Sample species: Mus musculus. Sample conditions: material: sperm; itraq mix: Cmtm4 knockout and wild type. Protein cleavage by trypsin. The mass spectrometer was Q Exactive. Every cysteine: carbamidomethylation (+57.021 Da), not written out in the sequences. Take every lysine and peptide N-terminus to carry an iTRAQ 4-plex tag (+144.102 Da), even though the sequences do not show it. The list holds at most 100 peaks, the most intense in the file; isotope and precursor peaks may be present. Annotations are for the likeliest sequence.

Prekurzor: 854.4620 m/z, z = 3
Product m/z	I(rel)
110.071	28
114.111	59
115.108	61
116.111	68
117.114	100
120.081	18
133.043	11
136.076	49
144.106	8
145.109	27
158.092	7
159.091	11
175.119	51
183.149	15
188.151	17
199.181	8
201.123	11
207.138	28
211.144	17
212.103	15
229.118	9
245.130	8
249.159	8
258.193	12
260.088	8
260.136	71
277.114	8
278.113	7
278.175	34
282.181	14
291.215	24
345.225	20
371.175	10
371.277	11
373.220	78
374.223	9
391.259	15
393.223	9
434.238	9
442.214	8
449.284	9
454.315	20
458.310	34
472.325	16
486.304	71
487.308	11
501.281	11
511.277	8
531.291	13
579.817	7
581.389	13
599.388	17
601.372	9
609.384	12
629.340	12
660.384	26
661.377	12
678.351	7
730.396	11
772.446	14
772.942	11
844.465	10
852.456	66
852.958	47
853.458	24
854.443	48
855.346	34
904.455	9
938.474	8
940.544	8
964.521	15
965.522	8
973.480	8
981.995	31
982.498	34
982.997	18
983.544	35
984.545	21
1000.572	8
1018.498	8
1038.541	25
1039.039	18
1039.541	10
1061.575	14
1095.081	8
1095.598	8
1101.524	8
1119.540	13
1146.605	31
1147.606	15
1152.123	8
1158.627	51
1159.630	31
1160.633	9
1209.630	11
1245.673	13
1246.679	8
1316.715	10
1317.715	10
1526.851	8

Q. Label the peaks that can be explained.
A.
  175.12 y1
  660.38 y5
  1000.57 y8
  772.45 y13++
  852.46 y14++
  938.47 y16++
  982.00 y17++
  1038.54 y18++
  1095.08 y19++
  260.14 b1
  373.22 b2
  486.30 b3
  599.39 b4
  1018.50 b8
  158.09 y1-NH3
  983.54 y8-NH3
  1146.61 y9-NH3
  1245.67 y10-NH3
  1316.72 y11-NH3
  1526.85 y13-NH3
  973.48 y17-NH3++
  345.23 a2
  458.31 a3
  183.15 internal PL-CO
  201.12 internal IS
  211.14 internal PL
  245.13 internal PF
  260.09 internal SGD
  282.18 internal PLA
  371.18 internal CPL
  442.21 internal CPLA
  120.08 F immonium
  133.04 C(cam) immonium
  136.08 Y immonium
  145.11 cleaved tag
  114.11 reporter
  115.11 reporter
  116.11 reporter
  117.11 reporter
  374.22 b2 isotope
  487.31 b3 isotope
  772.94 y13++ isotope
  852.96 y14++ isotope
  853.46 y14++ 2nd isotope
  982.50 y17++ isotope
  983.00 y17++ 2nd isotope
  984.55 y8-NH3 isotope
  1039.04 y18++ isotope
  1039.54 y18++ 2nd isotope
  1147.61 y9-NH3 isotope
  1246.68 y10-NH3 isotope
  1317.72 y11-NH3 isotope

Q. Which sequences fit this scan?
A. DLLISGDCPLAVYPSRPFLQR (prob. 0.99)

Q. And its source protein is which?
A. Choline transporter-like protein 5 (Slc44a5, Q5RJI2), residues 155 to 175.

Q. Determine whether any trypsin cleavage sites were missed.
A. The peptide contains none.